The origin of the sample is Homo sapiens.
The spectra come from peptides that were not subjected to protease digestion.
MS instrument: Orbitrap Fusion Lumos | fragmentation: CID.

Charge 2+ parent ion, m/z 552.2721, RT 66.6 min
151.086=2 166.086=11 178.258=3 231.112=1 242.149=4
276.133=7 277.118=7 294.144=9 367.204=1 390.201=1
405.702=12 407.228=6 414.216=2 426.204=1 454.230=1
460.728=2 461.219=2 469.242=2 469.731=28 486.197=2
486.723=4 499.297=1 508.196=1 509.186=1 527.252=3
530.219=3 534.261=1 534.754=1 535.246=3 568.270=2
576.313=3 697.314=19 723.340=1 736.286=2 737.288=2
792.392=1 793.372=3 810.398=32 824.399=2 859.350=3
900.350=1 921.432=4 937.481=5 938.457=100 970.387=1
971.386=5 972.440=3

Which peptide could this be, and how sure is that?
1) IPNENELQF (99%)

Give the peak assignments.
166.086 -> y1, 242.149 -> internal-LQ, 276.133 -> y2-H2O, 277.118 -> y2-NH3, 294.144 -> y2, 390.201 -> y3-NH3, 407.228 -> y3, 454.230 -> b4, 568.270 -> b5, 697.314 -> b6, 792.392 -> b7-H2O, 793.372 -> b7-NH3, 810.398 -> b7, 921.432 -> b8-NH3, 938.457 -> b8, 972.440 -> y8-H2O